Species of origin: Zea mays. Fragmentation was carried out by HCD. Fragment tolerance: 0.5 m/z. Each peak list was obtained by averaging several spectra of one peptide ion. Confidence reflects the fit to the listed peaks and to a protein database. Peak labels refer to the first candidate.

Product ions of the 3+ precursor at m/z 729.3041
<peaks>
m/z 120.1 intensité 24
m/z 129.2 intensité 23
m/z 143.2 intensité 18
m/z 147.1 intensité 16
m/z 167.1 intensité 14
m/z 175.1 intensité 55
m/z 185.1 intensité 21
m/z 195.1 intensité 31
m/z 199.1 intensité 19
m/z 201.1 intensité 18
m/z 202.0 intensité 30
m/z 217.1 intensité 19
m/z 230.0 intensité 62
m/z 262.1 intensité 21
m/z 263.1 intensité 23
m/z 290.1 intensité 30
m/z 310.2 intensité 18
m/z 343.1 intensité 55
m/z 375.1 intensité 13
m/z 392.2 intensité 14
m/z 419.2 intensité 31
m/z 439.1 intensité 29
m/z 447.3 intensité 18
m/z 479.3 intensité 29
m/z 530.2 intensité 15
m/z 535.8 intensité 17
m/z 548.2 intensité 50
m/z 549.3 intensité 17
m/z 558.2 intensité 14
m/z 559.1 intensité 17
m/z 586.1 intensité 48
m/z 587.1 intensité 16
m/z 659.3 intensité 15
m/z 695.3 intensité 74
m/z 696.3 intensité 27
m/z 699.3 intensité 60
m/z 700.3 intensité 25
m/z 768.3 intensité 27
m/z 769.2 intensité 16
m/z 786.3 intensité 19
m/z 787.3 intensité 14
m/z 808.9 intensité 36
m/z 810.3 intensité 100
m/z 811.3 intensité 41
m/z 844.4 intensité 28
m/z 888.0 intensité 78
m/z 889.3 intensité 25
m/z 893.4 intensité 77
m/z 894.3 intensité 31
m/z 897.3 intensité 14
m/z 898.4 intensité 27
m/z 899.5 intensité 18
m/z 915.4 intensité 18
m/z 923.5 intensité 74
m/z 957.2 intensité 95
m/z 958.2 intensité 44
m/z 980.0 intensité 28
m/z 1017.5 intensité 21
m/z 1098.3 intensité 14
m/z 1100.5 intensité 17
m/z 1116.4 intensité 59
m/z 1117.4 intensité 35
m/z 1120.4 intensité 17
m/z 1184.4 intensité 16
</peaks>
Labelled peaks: {"175.1": "y1", "290.1": "y2", "419.2": "y3", "548.2": "y4", "695.3": "y5", "810.3": "y6", "957.2": "y7", "479.3": "y7²⁺", "535.8": "y8²⁺", "1184.4": "y10", "195.1": "b2", "310.2": "b3", "439.1": "b4", "586.1": "b5", "699.3": "b6", "786.3": "b7", "915.4": "b8", "1116.4": "b11", "559.1": "b11²⁺", "768.3": "b7-H2O", "897.3": "b8-H2O", "167.1": "a2", "558.2": "a5", "530.2": "b10²⁺ or y4-H2O", "120.1": "imm(F)", "549.3": "y4 13C", "587.1": "b5 13C", "696.3": "y5 13C", "700.3": "b6 13C", "769.2": "b7-H2O 13C", "811.3": "y6 13C", "958.2": "y7 13C", "1117.4": "b11 13C"}
Possible identities:
- GHDEFLSESGGIM[Oxidation]DFEEDR [99%]
Matched intensity: 56% | Cleavages seen: 16 of 18